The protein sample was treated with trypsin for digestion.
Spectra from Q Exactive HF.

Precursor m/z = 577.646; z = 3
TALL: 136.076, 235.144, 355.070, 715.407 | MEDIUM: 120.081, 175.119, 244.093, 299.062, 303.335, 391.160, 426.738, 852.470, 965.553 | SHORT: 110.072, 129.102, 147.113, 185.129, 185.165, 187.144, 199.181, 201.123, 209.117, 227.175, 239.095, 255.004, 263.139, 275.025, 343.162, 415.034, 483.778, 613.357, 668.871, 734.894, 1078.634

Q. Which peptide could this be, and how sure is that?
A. YVDQFILHGLEQLR, 99%

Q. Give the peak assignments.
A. 175.119 [y(1)] | 715.407 [y(6)] | 852.470 [y(7)] | 426.738 [y(7) 2+] | 965.553 [y(8)] | 1078.634 [y(9)] | 613.357 [y(10) 2+] | 734.894 [y(12) 2+] | 263.139 [b(2)] | 668.871 [y(11)-NH3 2+] | 235.144 [a(2)] | 199.181 [int. IL-CO] | 227.175 [int. IL] | 244.093 [int. DQ] | 343.162 [int. VDQ] | 391.160 [int. DQF] | 110.072 [immonium H] | 120.081 [immonium F] | 136.076 [immonium Y]

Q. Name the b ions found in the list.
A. b2.

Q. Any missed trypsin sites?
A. No missed sites.

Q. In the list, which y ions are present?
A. y1, y6, y7, y8, y9, y10 and y12.

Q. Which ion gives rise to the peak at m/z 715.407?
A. The ion y(6) accounts for m/z 715.407: the last 6 residues (GLEQLR), charge 1+.